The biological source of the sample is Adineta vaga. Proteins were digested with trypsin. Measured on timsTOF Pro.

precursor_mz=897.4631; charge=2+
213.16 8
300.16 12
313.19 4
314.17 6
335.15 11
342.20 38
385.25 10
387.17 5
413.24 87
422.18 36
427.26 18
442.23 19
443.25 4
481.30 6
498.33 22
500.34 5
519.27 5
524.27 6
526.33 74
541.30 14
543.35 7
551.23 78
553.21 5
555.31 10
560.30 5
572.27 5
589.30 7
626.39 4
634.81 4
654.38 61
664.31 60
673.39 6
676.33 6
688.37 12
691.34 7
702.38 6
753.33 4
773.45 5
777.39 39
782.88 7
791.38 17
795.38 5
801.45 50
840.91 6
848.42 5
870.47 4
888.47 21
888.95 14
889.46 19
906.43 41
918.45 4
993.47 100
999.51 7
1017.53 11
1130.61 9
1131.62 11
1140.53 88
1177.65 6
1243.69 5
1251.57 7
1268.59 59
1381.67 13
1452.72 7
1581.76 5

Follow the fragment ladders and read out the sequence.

With m/z 897.4631 and charge 2+, the precursor has a neutral mass of 1792.912 Da.

y ladder (C-terminus first), start = water + proton (19.018):
y2 335.15: +316.13 = tentatively C(+57.02) + R, order unknown
y3 422.18: +87.03 = S
y4 551.23: +129.05 = E
y5 664.31: +113.08 = L/I
y6 777.39: +113.08 = L/I
y7 906.43: +129.04 = E
y8 993.47: +87.04 = S
y9 1140.53: +147.06 = F
y10 1268.59: +128.06 = Q
y11 1381.67: +113.08 = L/I
y12 1452.72: +71.05 = A
y13 1581.76: +129.04 = E
The whole peptide (MH+) lies 212.16 above the last y ion, matching tentatively L/I + V, order unknown

Starting from a proton (1.007), the b series reads from the N-terminus:
b2 213.16: +212.15 = tentatively L/I + V, order unknown
b3 342.20: +129.04 = E
b4 413.24: +71.04 = A
b5 526.33: +113.09 = L/I
b6 654.38: +128.05 = Q
b7 801.45: +147.07 = F
b8 888.47: +87.02 = S
b10 1130.61: +242.14 = tentatively E + L/I, or K + N, order unknown
b11 1243.69: +113.08 = L/I

Result: [gap 212.15]EALQFSELLES[gap 316.13], incomplete where a mass is shown. Read L as L or I.

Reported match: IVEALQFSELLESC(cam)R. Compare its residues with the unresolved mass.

IV weighs 212.152, for the gap of 212.15.
C(cam)R weighs 316.132, for the gap of 316.13.
Whole peptide: calculated 1792.903 Da, measured 1792.912.

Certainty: 99%
Fragment annotation: b_2 = 213.16, int VEA = 300.16, int ALQ = 313.19, int EAL = 314.17, y_2 = 335.15, b_3 = 342.20, a_4 = 385.25, b_4 = 413.24, y_3 = 422.18, int EALQ = 442.23, int SELL = 443.25, a_5 = 498.33, b_5 = 526.33, y_4 = 551.23, a_6 = 626.39, b_6 = 654.38, y_5 = 664.31, y_11^2 = 691.34, y_6 = 777.39, y_13-17^2 = 782.88, y_13^2 = 791.38, b_7 = 801.45, y_14^2 = 840.91, b_8-18 = 870.47, b_8 = 888.47, p-17^2 = 888.95, p-17^2 M+1 = 889.46, y_7 = 906.43, y_8 = 993.47, b_9-18 = 999.51, b_9 = 1017.53, b_10 = 1130.61, b_10 M+1 = 1131.62, y_9 = 1140.53, b_11 = 1243.69, y_10-17 = 1251.57, y_10 = 1268.59, y_11 = 1381.67, y_12 = 1452.72, y_13 = 1581.76